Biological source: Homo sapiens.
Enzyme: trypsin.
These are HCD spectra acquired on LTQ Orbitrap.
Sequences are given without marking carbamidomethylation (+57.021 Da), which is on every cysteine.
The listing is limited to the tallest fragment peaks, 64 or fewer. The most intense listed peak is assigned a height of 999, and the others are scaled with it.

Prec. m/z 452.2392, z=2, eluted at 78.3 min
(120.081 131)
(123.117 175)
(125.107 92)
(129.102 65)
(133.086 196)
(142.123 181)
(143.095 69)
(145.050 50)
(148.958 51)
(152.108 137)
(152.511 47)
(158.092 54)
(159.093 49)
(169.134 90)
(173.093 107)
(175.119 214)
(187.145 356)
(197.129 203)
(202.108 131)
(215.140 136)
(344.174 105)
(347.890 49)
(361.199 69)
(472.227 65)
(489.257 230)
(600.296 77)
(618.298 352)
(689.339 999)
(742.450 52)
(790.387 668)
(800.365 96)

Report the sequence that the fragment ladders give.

The 2+ precursor at m/z 452.2392 corresponds to a neutral mass of 902.464 Da.

y ladder (C-terminus first), start = water + proton (19.018):
y1 175.119: +156.101 = R
y2 361.199: +186.080 = W
y3 489.257: +128.058 = Q
y4 618.298: +129.041 = E
y5 689.339: +71.041 = A
y6 790.387: +101.048 = T
MH+ minus the last y ion: 113.08 = L/I

With a calculated mass of 902.461 Da, LTAEQWR is the matched peptide. Note that the steps do not separate L from I.

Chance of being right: 0.99
Marked peaks:
y5 689.339
y6 790.387
a2 187.145
y4 618.298
y3 489.257
y1 175.119
b2-H2O 197.129
b2 215.140
internal-TA 173.093
y2-NH3 344.174
y4-H2O 600.296
y2 361.199
y3-NH3 472.227
y1-NH3 158.092
W immonium 159.093